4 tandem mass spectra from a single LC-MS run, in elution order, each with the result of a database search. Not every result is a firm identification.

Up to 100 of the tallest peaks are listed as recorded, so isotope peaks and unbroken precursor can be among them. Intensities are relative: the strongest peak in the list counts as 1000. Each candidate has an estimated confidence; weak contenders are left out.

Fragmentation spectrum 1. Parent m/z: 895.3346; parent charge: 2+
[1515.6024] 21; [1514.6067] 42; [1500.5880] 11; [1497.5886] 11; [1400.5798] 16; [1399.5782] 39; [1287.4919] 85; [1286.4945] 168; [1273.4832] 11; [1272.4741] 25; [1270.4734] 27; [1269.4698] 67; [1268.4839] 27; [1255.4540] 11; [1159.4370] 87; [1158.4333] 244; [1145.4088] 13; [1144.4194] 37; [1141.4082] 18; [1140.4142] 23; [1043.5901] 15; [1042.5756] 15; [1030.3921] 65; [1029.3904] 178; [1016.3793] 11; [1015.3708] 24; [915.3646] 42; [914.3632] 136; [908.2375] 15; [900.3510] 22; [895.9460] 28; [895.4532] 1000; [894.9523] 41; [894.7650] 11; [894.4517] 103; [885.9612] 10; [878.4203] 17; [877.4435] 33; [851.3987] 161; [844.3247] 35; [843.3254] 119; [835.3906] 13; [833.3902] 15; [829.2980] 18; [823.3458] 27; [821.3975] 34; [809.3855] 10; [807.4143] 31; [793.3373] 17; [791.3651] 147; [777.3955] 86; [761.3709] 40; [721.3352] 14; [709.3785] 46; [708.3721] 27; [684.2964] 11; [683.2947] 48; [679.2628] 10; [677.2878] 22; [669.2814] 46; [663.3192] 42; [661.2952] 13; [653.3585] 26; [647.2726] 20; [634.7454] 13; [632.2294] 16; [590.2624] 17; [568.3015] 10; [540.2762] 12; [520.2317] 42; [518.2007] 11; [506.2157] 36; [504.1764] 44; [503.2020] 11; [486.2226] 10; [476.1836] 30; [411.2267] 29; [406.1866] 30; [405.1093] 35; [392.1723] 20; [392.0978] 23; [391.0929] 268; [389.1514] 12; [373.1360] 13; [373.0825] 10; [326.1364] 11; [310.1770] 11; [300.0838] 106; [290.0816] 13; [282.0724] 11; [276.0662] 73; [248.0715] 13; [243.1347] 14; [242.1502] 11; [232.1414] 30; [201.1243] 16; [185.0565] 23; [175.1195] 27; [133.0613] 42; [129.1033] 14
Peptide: DC[Carbamidomethyl]DLQEDAC[Carbamidomethyl]YNC[Propionamide]GR
Confidence: 90%
Competing matches: none
Precursor mass error: +2.5 ppm
Ions assigned: y1 = 175.1195 | y2 = 232.1414 | y3 = 406.1866 | y4 = 520.2317 | y5 = 683.2947 | y6 = 843.3254 | y7 = 914.3632 | y8 = 1029.3904 | y9 = 1158.4333 | y10 = 1286.4945 | y11 = 1399.5782 | y12 = 1514.6067 | b2 = 276.0662 | b3 = 391.0929 | b4 = 504.1764 | y4-NH3 = 503.2020 | y9-H2O = 1140.4142 | y10-H2O = 1268.4839 | y10-NH3 = 1269.4698 | y10-H2O++ = 634.7454 | y12-NH3 = 1497.5886 | b3-H2O = 373.0825 | a2 = 248.0715 | a4 = 476.1836 | LQ internal = 242.1502 | QED internal = 373.1360 | C[Carbamidomethyl]DL internal = 389.1514 | DLQE internal = 486.2226 | b3 iso1 = 392.0978 | y5 iso1 = 684.2964 | y6 iso1 = 844.3247 | y7 iso1 = 915.3646 | y8 iso1 = 1030.3921 | y9-H2O iso1 = 1141.4082 | y9 iso1 = 1159.4370 | y10-NH3 iso1 = 1270.4734 | y10 iso1 = 1287.4919 | y11 iso1 = 1400.5798 | y12 iso1 = 1515.6024

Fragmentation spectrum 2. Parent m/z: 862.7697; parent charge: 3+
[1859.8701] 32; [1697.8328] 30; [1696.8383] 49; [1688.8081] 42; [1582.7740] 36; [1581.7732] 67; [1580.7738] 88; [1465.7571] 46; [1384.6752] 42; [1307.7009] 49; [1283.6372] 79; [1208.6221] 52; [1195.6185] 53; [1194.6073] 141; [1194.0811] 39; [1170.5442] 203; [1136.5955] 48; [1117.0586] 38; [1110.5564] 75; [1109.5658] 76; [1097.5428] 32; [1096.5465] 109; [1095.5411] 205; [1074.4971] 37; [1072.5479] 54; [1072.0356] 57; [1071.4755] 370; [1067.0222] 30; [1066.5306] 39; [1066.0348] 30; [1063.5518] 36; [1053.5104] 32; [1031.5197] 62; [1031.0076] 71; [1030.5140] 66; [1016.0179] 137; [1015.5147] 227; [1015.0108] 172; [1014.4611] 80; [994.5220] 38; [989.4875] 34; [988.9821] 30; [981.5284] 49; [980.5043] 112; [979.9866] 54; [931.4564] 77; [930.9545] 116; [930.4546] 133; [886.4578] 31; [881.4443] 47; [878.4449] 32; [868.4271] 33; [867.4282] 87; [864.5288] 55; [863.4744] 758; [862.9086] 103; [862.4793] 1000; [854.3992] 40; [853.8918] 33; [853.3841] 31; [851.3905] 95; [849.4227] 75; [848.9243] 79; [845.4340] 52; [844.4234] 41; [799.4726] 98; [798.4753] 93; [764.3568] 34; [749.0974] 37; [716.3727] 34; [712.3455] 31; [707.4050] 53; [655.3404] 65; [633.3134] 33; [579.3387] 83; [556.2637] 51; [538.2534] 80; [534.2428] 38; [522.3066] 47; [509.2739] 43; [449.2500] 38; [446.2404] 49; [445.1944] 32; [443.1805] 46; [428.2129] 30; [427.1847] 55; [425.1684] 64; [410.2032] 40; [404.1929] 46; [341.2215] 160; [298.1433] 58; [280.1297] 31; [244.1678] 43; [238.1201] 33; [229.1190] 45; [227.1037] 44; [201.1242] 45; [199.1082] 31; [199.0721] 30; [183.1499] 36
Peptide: VTGPTATVYGC[Propionamide]GTLVDLC[Carbamidomethyl]QGPHLR
Confidence: 75%
Competing matches: something unlisted 25%
Ions assigned: y4 = 522.3066 | y5 = 579.3387 | y6 = 707.4050 | y7 = 867.4282 | y8 = 980.5043 | y9 = 1095.5411 | y10 = 1194.6073 | y11 = 1307.7009 | y13 = 1465.7571 | y15 = 1696.8383 | y15++ = 848.9243 | y16 = 1859.8701 | y16++ = 930.4546 | y17++ = 979.9866 | y18++ = 1030.5140 | y19++ = 1066.0348 | b2 = 201.1242 | b6-H2O = 509.2739 | y15++ iso1 = 849.4227 | y7 iso1 = 868.4271 | y16++ iso1 = 930.9545 | y16++ iso2 = 931.4564 | y18++ iso1 = 1031.0076 | y19++ iso1 = 1066.5306 | y9 iso1 = 1096.5465 | y9 iso2 = 1097.5428 | y10 iso1 = 1195.6185 | y15 iso1 = 1697.8328

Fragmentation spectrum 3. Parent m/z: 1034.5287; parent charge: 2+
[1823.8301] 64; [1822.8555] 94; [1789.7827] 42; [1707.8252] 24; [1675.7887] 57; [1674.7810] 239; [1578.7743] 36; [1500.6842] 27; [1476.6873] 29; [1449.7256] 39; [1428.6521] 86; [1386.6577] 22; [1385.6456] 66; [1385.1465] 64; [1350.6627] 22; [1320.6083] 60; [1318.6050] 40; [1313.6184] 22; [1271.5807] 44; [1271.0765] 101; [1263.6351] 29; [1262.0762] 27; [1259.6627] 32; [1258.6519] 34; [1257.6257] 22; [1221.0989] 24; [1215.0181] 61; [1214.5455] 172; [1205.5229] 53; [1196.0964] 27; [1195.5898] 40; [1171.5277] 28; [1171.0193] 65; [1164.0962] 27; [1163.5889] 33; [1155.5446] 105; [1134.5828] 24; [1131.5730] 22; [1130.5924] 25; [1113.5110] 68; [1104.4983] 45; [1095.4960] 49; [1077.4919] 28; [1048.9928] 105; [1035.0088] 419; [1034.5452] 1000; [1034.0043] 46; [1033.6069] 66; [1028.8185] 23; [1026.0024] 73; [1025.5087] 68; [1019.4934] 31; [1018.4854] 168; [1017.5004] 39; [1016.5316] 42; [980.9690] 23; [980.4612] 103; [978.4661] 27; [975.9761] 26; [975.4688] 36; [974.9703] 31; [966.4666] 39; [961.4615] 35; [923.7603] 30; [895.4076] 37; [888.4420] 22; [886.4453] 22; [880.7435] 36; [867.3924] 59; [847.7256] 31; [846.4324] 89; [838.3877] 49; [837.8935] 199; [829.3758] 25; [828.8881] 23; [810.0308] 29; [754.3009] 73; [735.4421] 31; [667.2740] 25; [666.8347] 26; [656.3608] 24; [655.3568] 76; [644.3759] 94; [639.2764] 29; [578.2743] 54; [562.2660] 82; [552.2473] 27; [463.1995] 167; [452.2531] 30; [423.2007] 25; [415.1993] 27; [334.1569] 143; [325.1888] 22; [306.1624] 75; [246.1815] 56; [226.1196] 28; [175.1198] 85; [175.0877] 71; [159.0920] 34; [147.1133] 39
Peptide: RPFYLSQLEESVEEDVK
Confidence: 70%
Competing matches: something unlisted 30%
Ions assigned: y1 = 147.1133 | y2 = 246.1815 | b9 = 1134.5828 | b10 = 1263.6351 | b11 = 1350.6627 | b12 = 1449.7256 | b13 = 1578.7743 | b14 = 1707.8252 | b15 = 1822.8555 | b16++ = 961.4615 | b11-H2O++ = 666.8347 | p-H2O++ = 1025.5087 | p-H2O++ iso1 = 1026.0024

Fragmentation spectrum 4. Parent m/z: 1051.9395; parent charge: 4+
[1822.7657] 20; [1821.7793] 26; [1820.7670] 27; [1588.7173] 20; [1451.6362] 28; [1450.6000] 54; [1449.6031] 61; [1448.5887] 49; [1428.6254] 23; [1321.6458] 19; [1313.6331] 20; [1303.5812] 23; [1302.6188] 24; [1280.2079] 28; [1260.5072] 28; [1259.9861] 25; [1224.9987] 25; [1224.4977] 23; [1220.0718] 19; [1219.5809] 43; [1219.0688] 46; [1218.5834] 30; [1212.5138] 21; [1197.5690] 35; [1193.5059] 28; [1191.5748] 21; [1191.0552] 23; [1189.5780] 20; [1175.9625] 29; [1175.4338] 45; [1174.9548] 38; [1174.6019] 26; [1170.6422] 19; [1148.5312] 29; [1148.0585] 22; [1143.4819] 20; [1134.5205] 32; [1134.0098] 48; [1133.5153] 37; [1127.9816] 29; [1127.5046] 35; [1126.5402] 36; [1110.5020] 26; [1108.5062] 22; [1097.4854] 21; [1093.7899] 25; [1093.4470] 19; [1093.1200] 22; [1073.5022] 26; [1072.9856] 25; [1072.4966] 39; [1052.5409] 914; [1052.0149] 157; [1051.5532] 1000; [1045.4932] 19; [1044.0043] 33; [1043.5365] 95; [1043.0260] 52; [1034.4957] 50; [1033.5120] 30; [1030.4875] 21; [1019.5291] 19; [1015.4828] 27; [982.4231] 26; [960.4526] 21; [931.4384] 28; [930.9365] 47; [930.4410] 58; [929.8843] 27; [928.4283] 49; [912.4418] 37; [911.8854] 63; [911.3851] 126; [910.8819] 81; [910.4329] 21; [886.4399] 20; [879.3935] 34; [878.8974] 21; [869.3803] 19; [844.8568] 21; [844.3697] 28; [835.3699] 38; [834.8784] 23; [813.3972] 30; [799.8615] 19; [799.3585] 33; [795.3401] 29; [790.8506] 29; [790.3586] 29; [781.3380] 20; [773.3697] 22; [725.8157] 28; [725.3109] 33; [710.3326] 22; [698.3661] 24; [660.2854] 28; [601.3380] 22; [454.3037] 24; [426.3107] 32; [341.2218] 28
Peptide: LGLGIDEDDPTADDTSAAVTEEMPPLEGDDDTSRM[Oxidation]EEVD with a potassium ion in place of a proton (+37.956 Da); the site is not settled
Confidence: 40%
Competing matches: something unlisted 60%
Ions assigned: y8 = 982.4231 | y16 = 1820.7670 | y16++ = 910.8819 | y20++ = 1174.9548 | y21++ = 1224.4977 | y22++ = 1259.9861 | b4 = 341.2218 | b5 = 454.3037 | b7 = 698.3661 | b8 = 813.3972 | b9 = 928.4283 | b11 = 1126.5402 | b12 = 1197.5690 | b9-H2O = 910.4329 | b11-H2O = 1108.5062 | a5 = 426.3107 | y16++ iso1 = 911.3851 | y16++ iso2 = 911.8854 | y21++ iso1 = 1224.9987 | y16 iso1 = 1821.7793

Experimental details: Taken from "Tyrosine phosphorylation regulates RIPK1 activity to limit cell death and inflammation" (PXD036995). Sample origin: Homo sapiens. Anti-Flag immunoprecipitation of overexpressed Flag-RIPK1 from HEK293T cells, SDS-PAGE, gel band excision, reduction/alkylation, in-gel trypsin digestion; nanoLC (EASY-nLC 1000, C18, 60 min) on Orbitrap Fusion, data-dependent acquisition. Recorded for this sample: strain: HEK293T; material: cells; genotype: overexpression of Flag-tagged human RIPK1; treatment: anti-Flag pull-down of Flag-RIPK1; extract: anti-Flag immunoprecipitate, in-gel tryptic digest. Enzyme: trypsin. For these measurements the instrument was Orbitrap Fusion and fragmentation was done by HCD.